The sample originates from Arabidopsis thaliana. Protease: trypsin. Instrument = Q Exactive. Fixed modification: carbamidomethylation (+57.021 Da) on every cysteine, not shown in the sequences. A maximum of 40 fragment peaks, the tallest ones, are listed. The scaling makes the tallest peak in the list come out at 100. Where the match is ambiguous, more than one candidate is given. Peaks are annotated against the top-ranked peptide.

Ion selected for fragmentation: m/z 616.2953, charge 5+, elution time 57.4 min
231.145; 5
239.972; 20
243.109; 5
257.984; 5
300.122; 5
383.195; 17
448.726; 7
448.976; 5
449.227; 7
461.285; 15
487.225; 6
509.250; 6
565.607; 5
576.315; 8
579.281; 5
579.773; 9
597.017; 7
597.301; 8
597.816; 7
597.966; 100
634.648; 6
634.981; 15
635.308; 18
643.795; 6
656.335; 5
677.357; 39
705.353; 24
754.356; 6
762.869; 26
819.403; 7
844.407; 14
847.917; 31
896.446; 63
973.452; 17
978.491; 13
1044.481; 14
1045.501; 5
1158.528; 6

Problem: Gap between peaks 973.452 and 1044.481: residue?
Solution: Between the peaks lies a gap of 71.029, matching alanine (A), for which the residue mass is 71.037.

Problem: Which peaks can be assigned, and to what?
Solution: {"231.145": "y4++", "243.109": "internal NQ", "300.122": "b3-H2O", "383.195": "internal PGLD", "461.285": "y4", "487.225": "b9++", "565.607": "y16+++", "576.315": "y5", "579.773": "b11++", "597.301": "y11++", "597.966": "y17+++", "643.795": "b12++", "677.357": "y6", "705.353": "y13++", "754.356": "y14-NH3++", "762.869": "y14++", "819.403": "y15++", "844.407": "b8", "847.917": "y16++", "896.446": "y17++", "973.452": "b9", "978.491": "y9", "1044.481": "b10", "1158.528": "b11"}

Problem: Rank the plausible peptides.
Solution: TSEEKPTAEANQPGLDSESKDSVTDSAKR 99%

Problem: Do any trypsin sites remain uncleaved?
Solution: Uncut after K20 and K28; total 2.